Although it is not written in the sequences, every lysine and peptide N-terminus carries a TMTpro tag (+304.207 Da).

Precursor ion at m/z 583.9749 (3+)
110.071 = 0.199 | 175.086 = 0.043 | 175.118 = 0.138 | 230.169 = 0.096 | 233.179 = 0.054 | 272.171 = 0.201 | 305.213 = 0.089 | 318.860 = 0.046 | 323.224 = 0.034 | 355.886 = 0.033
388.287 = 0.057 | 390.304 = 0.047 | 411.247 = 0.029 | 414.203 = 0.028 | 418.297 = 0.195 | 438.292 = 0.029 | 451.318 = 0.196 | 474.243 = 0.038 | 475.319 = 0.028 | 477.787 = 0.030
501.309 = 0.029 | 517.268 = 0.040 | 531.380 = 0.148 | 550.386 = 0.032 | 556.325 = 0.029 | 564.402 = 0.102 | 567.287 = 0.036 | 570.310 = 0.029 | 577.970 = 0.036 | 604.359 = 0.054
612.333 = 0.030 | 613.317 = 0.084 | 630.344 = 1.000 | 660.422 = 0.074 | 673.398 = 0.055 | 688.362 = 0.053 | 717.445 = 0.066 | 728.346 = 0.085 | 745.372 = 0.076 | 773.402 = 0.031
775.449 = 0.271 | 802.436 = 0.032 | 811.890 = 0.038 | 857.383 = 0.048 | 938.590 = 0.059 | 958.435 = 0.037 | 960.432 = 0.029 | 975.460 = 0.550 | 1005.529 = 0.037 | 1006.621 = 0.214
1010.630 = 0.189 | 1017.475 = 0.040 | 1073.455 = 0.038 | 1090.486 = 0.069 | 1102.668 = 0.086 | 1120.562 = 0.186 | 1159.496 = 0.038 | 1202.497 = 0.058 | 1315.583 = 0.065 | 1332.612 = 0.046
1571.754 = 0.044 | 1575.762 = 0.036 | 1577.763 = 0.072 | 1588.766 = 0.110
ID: LIEDTEDW(+15.99)RPR [moderate]
Peak annotations: [(175.118, "y1"), (272.171, "y2"), (630.344, "y4"), (745.372, "y5"), (975.460, "y7"), (1090.486, "y8"), (1332.612, "y10"), (418.297, "b1"), (531.380, "b2"), (660.422, "b3"), (775.449, "b4"), (1120.562, "b7"), (411.247, "y3-NH3"), (612.333, "y4-H2O"), (613.317, "y4-NH3"), (728.346, "y5-NH3"), (857.383, "y6-NH3"), (958.435, "y7-NH3"), (1073.455, "y8-NH3"), (1202.497, "y9-NH3"), (1315.583, "y10-NH3"), (390.304, "a1"), (577.970, "p-H2O³⁺"), (305.213, "intact tag")]

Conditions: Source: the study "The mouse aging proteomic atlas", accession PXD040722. Species of origin: Mus musculus. Sample details: strain: C57BL/6J; genotype: wild type; mixed in run: ages 6, 15, 24 and 30 months. The proteins had been digested by trypsin. Note that the instrument was Orbitrap Fusion Lumos.